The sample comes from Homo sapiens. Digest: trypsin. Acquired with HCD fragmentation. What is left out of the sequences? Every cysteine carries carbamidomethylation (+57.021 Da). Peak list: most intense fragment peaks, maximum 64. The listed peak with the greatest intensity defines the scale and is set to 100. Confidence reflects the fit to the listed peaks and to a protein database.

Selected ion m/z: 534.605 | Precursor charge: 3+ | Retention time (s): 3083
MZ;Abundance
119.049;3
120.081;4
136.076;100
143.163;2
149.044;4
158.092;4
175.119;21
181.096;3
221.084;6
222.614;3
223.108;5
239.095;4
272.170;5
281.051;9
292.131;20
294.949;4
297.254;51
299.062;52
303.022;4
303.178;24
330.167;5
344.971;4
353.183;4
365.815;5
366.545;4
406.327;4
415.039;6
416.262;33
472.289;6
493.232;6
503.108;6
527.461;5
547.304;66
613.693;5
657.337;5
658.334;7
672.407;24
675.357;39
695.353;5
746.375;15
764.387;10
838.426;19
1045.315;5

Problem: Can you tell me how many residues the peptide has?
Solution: The peptide has 13 residues.

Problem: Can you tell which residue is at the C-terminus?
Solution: R, that is, arginine.

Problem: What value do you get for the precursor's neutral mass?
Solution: Using (m/z − 1.00728) × 3, the mass is 1600.793 Da.

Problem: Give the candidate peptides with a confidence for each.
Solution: YSELVTAYQMLQR
Confidence: 99%

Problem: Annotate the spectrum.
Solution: imm(Y) = 136.076, y1-NH3 = 158.092, y1 = 175.119, a2 = 223.108, internal YQ = 292.131, y2 = 303.178, internal SEL = 330.167, y3 = 416.262, b4 = 493.232, y4 = 547.304, y5-NH3 = 658.334, y5 = 675.357, b7-H2O = 746.375, b7 = 764.387, y6 = 838.426

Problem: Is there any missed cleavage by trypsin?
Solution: No missed cleavages.